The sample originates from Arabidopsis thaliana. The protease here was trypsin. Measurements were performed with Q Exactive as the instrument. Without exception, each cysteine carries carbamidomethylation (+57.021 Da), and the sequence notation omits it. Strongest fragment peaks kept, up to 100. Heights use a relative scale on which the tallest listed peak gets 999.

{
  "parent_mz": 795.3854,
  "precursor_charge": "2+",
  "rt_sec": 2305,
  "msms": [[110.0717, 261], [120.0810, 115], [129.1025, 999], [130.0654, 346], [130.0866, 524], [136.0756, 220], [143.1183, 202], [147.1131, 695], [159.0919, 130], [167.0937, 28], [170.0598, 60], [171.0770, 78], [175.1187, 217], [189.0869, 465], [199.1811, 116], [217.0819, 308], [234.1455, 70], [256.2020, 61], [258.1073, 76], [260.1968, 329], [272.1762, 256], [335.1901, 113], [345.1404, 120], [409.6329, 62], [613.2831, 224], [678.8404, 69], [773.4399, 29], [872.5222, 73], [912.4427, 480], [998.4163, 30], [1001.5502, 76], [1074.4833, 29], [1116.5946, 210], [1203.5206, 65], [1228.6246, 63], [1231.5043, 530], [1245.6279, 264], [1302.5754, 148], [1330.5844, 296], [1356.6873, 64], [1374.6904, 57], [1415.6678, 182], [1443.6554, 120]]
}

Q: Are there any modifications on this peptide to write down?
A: No modifications to list.

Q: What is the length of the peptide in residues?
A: The peptide is 13 residues long.

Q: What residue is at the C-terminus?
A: Lysine (K)

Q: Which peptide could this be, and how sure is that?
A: SEQEDEVREEVLK, 99%

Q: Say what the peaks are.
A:
| m/z | ion |
|---|---|
| 129.1025 | y(1)-18 |
| 130.0866 | y(1)-17 |
| 147.1131 | y(1) |
| 189.0869 | a(2) |
| 217.0819 | b(2) |
| 258.1073 | internal EQ |
| 260.1968 | y(2) |
| 345.1404 | b(3) |
| 678.8404 | y(11)-17^2 |
| 773.4399 | y(6) |
| 872.5222 | y(7) |
| 1001.5502 | y(8) |
| 1116.5946 | y(9) |
| 1228.6246 | y(10)-17 |
| 1231.5043 | b(10) |
| 1245.6279 | y(10) |
| 1302.5754 | a(11) |
| 1330.5844 | b(11) |
| 1356.6873 | y(11)-17 |
| 1415.6678 | a(12) |
| 1443.6554 | b(12) |